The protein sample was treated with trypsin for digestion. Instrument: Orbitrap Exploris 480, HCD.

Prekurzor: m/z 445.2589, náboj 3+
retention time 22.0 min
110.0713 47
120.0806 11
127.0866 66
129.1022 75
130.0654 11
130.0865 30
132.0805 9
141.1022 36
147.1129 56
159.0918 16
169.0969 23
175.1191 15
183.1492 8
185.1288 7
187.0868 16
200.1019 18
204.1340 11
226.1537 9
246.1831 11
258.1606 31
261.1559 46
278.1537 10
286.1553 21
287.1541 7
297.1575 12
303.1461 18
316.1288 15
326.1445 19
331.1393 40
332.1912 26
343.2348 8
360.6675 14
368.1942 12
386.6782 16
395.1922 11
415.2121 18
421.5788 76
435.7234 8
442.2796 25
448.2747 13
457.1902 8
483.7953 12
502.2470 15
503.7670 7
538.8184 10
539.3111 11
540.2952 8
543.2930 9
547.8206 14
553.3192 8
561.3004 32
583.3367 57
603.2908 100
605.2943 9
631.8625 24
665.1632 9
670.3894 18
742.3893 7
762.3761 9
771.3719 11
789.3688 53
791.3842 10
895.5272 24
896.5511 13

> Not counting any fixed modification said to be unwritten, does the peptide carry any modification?
None.

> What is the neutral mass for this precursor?
It comes to 1332.755 Da, via (m/z − 1.00728) × 3.

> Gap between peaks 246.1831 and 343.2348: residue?
With a residue mass of 97.0528, proline (P) matches the gap of 97.0517.

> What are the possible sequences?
{"APAQAPKGAQAPVK": "almost certain, 99%"}

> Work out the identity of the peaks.
129.1022	y1-18
130.0865	y1-17
141.1022	a2
147.1129	y1
169.0969	b2
246.1831	y2
297.1575	internal-PAQ
343.2348	y3
368.1942	b4
421.5788	y13(3+)
448.2747	y9(2+)
483.7953	y10(2+)
539.3111	y11-17(2+)
547.8206	y11(2+)
583.3367	y12(2+)
631.8625	y13(2+)
670.3894	y7
895.5272	y9